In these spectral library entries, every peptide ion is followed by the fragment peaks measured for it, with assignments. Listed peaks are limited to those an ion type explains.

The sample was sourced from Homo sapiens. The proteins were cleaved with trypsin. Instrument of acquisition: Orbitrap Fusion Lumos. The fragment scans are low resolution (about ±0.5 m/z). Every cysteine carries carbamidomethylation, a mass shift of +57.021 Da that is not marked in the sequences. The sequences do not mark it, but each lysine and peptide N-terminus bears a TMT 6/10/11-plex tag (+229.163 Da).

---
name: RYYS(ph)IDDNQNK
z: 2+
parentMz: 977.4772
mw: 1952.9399
mass_to_charge: [376.25,386.26,490.45,549.51,601.33,618.45,712.53,714.41,732.55,781.45,847.51,894.58,962.52,968.78,1009.63,1075.70,1107.44,1124.56,1125.49,1144.50,1222.64,1307.71,1366.67,1470.65,1480.63,1481.52]
ab: [53,129,71,48,42,30,139,190,999,113,594,166,111,134,507,70,230,574,60,111,228,51,37,115,68,43]
assignment: ["y1","b1","y2","b2","y3-NH3","y3","b3","y4-H2O","y4","b4-H3PO4","y5","b5-H3PO4","y6","prec-H2O++","b6-H3PO4","y7","b6","b7-H3PO4","b7-H3PO4 isotope","y8-H3PO4","b7","y9-H3PO4","b9-H3PO4","y10-H3PO4","b10-H3PO4","b10-H3PO4 isotope"]
Conf.: high, 99%